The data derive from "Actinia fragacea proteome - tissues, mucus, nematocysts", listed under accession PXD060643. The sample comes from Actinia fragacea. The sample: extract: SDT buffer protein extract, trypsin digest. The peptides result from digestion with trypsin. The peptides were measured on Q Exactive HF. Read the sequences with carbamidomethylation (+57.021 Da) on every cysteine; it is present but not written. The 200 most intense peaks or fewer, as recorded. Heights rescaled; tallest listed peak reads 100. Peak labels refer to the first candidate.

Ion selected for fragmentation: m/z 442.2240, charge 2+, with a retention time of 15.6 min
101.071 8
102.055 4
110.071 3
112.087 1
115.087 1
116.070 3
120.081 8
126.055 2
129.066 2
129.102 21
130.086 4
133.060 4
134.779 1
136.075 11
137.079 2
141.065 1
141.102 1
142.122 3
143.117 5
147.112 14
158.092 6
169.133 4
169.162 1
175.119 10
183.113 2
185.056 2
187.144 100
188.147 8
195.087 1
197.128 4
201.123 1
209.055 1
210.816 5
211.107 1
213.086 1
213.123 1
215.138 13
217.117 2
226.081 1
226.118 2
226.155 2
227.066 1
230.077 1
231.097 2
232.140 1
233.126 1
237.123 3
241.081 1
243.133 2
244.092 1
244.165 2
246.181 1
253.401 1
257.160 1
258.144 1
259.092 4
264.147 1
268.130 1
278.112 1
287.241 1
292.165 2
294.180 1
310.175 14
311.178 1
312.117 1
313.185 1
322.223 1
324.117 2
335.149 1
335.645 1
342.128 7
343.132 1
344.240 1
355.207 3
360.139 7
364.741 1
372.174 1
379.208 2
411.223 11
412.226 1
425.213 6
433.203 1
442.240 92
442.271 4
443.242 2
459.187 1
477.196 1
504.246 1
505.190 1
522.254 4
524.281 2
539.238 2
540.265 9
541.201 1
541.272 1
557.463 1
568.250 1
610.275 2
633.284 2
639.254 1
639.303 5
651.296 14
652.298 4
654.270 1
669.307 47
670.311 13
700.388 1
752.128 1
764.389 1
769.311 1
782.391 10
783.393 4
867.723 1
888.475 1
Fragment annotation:
147.112,y1
310.175,y2
411.223,y3
540.265,y4
669.307,y5
782.391,y6
215.138,b2
129.102,y1-H2O
130.086,y1-NH3
292.165,y2-H2O
522.254,y4-H2O
651.296,y5-H2O
197.128,b2-H2O
187.144,a2
213.086,int. ET-H2O
231.097,int. ET
241.081,int. EE-H2O
243.133,int. LE
259.092,int. EE
342.128,int. EET-H2O
360.139,int. EET
372.174,int. LEE
102.055,Imm-E
136.075,Imm-Y
137.079,Imm-Y+i
188.147,a2+i
311.178,y2+i
343.132,int. EET-H2O+i
412.226,y3+i
541.272,y4+i
652.298,y5-H2O+i
670.311,y5+i
783.393,y6+i
What it could be: {"TLEETYK": "very strong"}
Calculated monoisotopic mass: 882.4335 Da
Error: -0.0 ppm
Matched intensity: 57%
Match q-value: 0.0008
Protein: Major antigen-like (LOC116302485, A0A6P8ILG1)
Neutral mass: 882.433 Da